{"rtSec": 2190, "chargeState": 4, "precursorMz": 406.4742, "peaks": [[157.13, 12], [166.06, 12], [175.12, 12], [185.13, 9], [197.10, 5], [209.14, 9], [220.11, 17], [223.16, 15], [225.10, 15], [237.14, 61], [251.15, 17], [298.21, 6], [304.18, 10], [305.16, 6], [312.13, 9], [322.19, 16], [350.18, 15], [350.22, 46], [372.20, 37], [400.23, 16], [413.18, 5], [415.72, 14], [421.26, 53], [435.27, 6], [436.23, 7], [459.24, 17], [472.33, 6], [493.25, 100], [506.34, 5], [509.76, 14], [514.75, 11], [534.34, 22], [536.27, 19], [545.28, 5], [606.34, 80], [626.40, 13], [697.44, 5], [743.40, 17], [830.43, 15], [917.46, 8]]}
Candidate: VHIALATSSHLGNFR
Est. probability: 99%
PTMs: none
Explained intensity: 84%
Bonds covered: 13 of 14
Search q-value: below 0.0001
From protein: GS1 protein (FUG_LOCUS416579, A0A2H3GUV8)
Organism: Gibberella zeae
Observed mass: 1621.868 Da
Fragment assignments: 175.12 y1, 322.19 y2, 436.23 y3, 493.25 y4, 606.34 y5, 743.40 y6, 372.20 y6^2, 830.43 y7, 415.72 y7^2, 917.46 y8, 459.24 y8^2, 509.76 y9^2, 545.28 y10^2, 237.14 b2, 350.22 b3, 421.26 b4, 534.34 b5, 304.18 y2-H2O, 305.16 y2-NH3, 536.27 y10-H2O^2, 209.14 a2, 506.34 a5, 197.10 internal-SH-CO, 223.16 internal-HI-CO, 225.10 internal-SH, 251.15 internal-HI, 312.13 internal-SSH, 413.18 internal-TSSH, 435.27 internal-HIAL
Probable co-eluting peptide: LALIPQR (2+), giving 185.13 b2, 298.21 b3, 400.23 y3, 626.40 y5, 697.44 y6

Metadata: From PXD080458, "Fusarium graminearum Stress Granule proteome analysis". Biological source: Fusarium graminearum. Sample details: extract: stress granule-enriched fraction. Digestion of the proteins employed trypsin. Acquisition instrument: Q Exactive.